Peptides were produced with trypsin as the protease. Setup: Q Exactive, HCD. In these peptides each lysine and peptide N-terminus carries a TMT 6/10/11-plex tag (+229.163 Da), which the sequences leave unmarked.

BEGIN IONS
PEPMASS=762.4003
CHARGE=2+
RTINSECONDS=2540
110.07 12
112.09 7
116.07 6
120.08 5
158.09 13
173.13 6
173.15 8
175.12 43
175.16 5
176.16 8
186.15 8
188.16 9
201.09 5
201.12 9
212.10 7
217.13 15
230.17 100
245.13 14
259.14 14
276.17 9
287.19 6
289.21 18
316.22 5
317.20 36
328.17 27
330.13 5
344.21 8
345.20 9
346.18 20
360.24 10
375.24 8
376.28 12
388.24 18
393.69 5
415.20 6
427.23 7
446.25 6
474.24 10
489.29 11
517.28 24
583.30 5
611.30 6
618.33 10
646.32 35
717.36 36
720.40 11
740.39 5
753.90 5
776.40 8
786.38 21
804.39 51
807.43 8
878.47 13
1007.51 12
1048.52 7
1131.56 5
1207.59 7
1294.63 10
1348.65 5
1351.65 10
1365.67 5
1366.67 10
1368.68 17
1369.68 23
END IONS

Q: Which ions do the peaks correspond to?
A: 230.17 = intact tag, 804.39 = b6+, 175.12 = y1+, 717.36 = b5+, 317.20 = b1+, 646.32 = b4+, 328.17 = PFT-H2O internal, 517.28 = b3+, 786.38 = b6-H2O+, 346.18 = PFT internal, 289.21 = a1+, 388.24 = b2+, 217.13 = PF-CO internal, 245.13 = PF internal, 259.14 = y2-NH3+, 158.09 = y1-NH3+, 878.47 = y8+, 1007.51 = y9+, 489.29 = a3+, 720.40 = y6+, 360.24 = a2+, 618.33 = a4+, 276.17 = y2+, 201.12 = TV internal, 375.24 = y3+, 776.40 = a6+, 807.43 = y7+, 1048.52 = b8+, 112.09 = Imm-R-NH3, 1207.59 = y11+, 173.13 = TV-CO internal, 330.13 = AEE internal, 120.08 = Imm-F, 201.09 = AE internal, 1131.56 = b9-H2O+

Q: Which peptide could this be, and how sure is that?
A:
#1 SAEEASPFTVTR | confident, 99%

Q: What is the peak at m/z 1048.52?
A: The ion observed at m/z 1048.52 is b8+. It represents the first 8 residues (SAEEASPF), charge 1+.